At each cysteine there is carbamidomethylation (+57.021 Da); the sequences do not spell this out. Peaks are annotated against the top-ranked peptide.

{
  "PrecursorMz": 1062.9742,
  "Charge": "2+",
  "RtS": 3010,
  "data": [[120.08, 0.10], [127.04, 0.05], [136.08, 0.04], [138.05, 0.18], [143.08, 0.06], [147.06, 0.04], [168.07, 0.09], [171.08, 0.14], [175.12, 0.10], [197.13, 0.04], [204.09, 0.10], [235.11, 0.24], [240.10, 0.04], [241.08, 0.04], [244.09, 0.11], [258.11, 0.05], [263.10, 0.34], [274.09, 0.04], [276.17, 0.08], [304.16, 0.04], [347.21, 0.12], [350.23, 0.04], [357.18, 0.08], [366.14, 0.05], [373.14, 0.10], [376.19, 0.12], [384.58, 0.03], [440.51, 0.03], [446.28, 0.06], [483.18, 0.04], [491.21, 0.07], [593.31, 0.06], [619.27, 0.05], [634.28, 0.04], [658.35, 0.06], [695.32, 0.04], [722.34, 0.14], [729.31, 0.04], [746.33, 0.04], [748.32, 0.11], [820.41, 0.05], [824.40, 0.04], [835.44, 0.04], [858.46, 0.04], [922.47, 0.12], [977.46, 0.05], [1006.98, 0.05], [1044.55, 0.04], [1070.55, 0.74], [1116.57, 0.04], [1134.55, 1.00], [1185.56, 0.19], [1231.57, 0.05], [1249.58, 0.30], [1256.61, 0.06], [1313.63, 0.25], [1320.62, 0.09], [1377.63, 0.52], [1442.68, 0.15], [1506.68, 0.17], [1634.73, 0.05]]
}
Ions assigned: 175.12 = y1 +R, 276.17 = y2 +T, 347.21 = y3 +A, 446.28 = y4 +V, 593.31 = y5 +M[Oxidation], 722.34 = y6 +E, 835.44 = y7 +I, 922.47 = y8 +S, 1134.55 = y10 +PD, 1249.58 = y11 +D, 1320.62 = y12 +A, 1377.63 = y13 +G, 1506.68 = y14 +E, 1634.73 = y15 +Q, 263.10 = b2 +DF, 376.19 = b3 +L, 491.21 = b4 +N[Deamidated], 619.27 = b5 +Q, 748.32 = b6 +E, 658.35 = y6-CH4SO, 1070.55 = y10-CH4SO, 1231.57 = y11-H2O, 1256.61 = y12-CH4SO, 1313.63 = y13-CH4SO, 1442.68 = y14-CH4SO, 235.11 = a2, 244.09 = int. N[Deamidated]Q, 258.11 = int. QE, 357.18 = int. LN[Deamidated]Q, 373.14 = int. N[Deamidated]QE, 120.08 = imm F
Suggested sequence: DFLN[Deamidated]QEGADPDSIEM[Oxidation]VATR [high, 99%]
Modified residues: deamidation on N4 and oxidation on M15; Mass error: +1.0 ppm; Share of listed intensity explained: 76%; Bond coverage: 16 of 18; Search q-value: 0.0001; From protein: Laminin subunit beta-2 (LAMB2, P55268); Protein positions: 1521-1539; Organism: Homo sapiens; Precursor neutral mass: 2123.934 Da; Residues whose order the peaks leave open: D1-F2, P10-D11

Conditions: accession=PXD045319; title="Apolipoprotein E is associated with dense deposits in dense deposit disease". The specimen is from Homo sapiens. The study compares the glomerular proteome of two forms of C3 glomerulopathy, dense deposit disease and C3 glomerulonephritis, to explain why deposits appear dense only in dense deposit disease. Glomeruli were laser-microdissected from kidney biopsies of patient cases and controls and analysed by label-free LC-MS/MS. Conditions of this sample: material: laser-microdissected glomeruli (FFPE kidney biopsy). The digestion used trypsin.